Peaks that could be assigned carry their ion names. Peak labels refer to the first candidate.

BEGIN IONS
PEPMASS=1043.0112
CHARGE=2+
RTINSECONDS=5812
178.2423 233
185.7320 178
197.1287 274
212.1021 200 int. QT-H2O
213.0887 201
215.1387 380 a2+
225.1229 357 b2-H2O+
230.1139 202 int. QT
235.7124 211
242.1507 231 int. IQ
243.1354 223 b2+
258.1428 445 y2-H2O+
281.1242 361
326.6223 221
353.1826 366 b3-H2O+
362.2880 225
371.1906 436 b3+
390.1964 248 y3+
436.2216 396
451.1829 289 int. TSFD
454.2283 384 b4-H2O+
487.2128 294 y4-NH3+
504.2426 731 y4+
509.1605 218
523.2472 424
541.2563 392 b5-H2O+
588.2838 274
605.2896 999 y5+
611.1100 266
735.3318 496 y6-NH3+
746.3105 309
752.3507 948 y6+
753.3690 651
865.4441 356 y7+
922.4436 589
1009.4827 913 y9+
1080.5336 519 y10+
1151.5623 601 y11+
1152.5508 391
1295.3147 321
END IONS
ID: EIQTSFDLAASGIFTNNEK (prob. 0.99)
PTMs: none | Calculated monoisotopic mass: 2084.0062 Da | Precursor error: +0.8 ppm | Matched intensity: 64% | Bonds covered: 10 of 18 | Order taken from the database: E1-I2, T4-L8, S11-G12, N17-K19

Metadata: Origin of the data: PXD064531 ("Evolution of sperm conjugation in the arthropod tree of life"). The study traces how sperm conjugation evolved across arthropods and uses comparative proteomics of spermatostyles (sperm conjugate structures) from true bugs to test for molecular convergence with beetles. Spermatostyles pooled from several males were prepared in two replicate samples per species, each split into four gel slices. Conditions of this sample: organism: Lepyronia quadrangularis; material: spermatostyles (pooled from several males); extract: SDS-PAGE gel slice, in-gel tryptic digest; fraction: gel slice 4. The digesting enzyme was trypsin. Instrument of acquisition: Orbitrap Fusion Lumos.